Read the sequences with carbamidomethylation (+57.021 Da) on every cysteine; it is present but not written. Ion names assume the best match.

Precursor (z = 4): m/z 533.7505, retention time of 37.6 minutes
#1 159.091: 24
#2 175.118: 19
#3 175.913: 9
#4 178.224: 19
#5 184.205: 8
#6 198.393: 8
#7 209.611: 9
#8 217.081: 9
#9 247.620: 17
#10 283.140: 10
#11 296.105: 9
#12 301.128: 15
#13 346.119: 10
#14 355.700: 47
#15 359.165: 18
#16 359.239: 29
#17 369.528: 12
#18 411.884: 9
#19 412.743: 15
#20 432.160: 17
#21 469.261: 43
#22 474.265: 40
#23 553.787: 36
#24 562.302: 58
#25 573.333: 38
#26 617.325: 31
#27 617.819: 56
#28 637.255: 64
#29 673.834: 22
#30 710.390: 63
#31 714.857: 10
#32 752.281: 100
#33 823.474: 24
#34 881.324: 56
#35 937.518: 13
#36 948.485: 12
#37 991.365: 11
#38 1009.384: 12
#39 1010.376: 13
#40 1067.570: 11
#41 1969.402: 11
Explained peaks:
  175.12 y1
  359.24 y3
  474.27 y4
  573.33 y5
  710.39 y6
  355.70 y6^2
  823.47 y7
  937.52 y8
  469.26 y8^2
  562.30 y9^2
  359.17 b3
  637.26 b5
  752.28 b6
  881.32 b7
  1009.38 b8
  553.79 y9-17^2
  617.33 y10-18^2
  617.82 y10-17^2
  432.16 b7-18^2
  991.37 b8-18
  301.13 internal WN
  159.09 immonium W
Putative IDs:
- SRDYDDEQWNLHVDALR	confident
Modified residues: none
Chemical formula: C91H134N28O32
Monoisotopic mass: 2130.9719 Da
Precursor mass error: +0.5 ppm
Intensity explained: 79%
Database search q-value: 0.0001
Taxon: Mycolicibacterium smegmatis

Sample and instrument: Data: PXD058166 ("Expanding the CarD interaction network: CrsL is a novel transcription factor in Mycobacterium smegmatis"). Organism(s): Mycolicibacterium smegmatis. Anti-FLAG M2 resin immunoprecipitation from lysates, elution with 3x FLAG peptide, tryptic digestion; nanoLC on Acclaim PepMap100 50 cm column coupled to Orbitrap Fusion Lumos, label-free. Protease used: trypsin. The measurements used Orbitrap Fusion Lumos as the mass spectrometer and HCD for fragmentation.